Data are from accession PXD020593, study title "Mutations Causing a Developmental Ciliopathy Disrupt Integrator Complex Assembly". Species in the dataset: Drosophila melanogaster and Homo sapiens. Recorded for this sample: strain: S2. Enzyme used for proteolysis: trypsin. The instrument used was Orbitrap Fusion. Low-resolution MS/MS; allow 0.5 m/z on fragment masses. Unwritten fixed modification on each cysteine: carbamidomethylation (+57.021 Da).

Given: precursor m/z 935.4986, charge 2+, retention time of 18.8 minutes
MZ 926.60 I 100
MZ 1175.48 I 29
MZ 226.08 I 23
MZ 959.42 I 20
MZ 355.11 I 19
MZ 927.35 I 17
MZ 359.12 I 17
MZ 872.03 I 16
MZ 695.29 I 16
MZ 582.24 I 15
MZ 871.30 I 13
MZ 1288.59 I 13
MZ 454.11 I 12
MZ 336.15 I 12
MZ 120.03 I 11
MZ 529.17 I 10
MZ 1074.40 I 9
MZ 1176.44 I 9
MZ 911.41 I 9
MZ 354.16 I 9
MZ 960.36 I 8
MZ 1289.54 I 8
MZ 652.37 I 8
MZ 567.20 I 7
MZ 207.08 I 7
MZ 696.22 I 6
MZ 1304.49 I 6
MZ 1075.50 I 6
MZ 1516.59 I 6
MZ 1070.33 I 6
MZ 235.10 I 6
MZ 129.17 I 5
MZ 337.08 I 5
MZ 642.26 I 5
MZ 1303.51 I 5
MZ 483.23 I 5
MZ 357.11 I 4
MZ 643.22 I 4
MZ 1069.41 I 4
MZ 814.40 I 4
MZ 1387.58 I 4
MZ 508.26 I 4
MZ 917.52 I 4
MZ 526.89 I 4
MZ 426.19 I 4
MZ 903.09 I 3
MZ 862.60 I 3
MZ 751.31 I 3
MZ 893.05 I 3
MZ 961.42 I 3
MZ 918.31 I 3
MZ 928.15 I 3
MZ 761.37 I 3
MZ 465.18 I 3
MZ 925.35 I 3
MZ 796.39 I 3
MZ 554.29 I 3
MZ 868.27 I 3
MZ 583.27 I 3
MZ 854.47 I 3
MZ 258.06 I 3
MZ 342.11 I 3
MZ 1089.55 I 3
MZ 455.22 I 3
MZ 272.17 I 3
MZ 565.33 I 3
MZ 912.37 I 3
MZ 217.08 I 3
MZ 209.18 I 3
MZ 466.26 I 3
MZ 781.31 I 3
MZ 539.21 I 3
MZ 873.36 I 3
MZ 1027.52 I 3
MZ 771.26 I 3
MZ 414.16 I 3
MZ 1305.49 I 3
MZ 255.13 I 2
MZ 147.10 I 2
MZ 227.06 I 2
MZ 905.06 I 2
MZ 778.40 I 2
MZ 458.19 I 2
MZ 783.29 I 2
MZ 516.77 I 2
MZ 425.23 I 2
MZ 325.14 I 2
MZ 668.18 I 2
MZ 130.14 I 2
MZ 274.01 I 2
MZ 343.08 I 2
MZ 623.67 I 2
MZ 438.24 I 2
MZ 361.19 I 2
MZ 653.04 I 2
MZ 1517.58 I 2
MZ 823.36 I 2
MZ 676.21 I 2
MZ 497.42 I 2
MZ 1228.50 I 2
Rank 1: KPQEVITDSTEIAVSPR 99%
Elemental formula: C80H136N22O29
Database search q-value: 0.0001
Protein match: E3 ubiquitin-protein ligase RING1 (Sce, Q9VB08)
Assigned peaks: b(2)-NH3 = 209.18, b(2) = 226.08, y(2)-NH3 = 255.13, y(2) = 272.17, b(3)-H2O = 336.15, y(3)-NH3 = 342.11, b(3) = 354.16, y(3) = 359.12, y(4) = 458.19, b(4)-H2O = 465.18, b(4) = 483.23, y(5) = 529.17, a(5) = 554.29, b(5)-NH3 = 565.33, b(5) = 582.24, b(5) 13C = 583.27, y(6) = 642.26, b(6) = 695.29, b(6) 13C = 696.22, y(7) = 771.26, b(7)-H2O = 778.40, b(7) = 796.39, y(8)-H2O = 854.47, y(16)++ = 871.30, b(8) = 911.41, b(8) 13C = 912.37, precursor-H2O++ = 926.60, precursor-NH3++ = 927.35, y(9) = 959.42, y(9) 13C = 960.36, y(10) = 1074.40, y(10) 13C = 1075.50, y(11) = 1175.48, y(11) 13C = 1176.44, b(11) = 1228.50, y(12) = 1288.59, y(12) 13C = 1289.54, y(13) = 1387.58